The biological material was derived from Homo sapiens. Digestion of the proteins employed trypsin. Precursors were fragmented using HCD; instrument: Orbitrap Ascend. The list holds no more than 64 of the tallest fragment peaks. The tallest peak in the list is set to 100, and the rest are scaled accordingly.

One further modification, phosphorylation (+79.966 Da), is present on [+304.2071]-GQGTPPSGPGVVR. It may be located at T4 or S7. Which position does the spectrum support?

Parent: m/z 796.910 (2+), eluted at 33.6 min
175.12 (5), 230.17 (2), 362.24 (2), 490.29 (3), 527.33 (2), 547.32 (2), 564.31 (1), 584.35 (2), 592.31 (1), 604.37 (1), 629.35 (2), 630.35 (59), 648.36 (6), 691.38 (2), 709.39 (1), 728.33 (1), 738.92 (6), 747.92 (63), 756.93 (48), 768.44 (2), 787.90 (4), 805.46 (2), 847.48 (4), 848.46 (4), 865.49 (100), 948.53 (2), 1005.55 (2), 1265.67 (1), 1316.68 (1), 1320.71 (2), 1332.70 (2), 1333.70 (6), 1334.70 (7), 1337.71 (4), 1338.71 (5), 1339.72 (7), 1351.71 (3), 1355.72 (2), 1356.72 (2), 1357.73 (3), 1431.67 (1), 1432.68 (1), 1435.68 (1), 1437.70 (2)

b_4 at 728.33, y_8 at 768.44 and y_9 at 865.49 can be explained by T4 but not by S7. The peptide is [+304.2071]-GQGT[+79.9663]PPSGPGVVR; the site is T4.

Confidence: very high
Annotation: y_9 (865.49); precursor-98^2+ (747.92); b_4-98 (630.35); y_1 (175.12); y_9-17 (848.46); y_9-18 (847.48); precursor-18^2+ (787.90); b_2 (490.29); b_3 (547.32); b_1 (362.24); y_8 (768.44); y_6 (584.35); y_5 (527.33); y_10-98 (948.53); y_11-98 (1005.55); b_4 (728.33)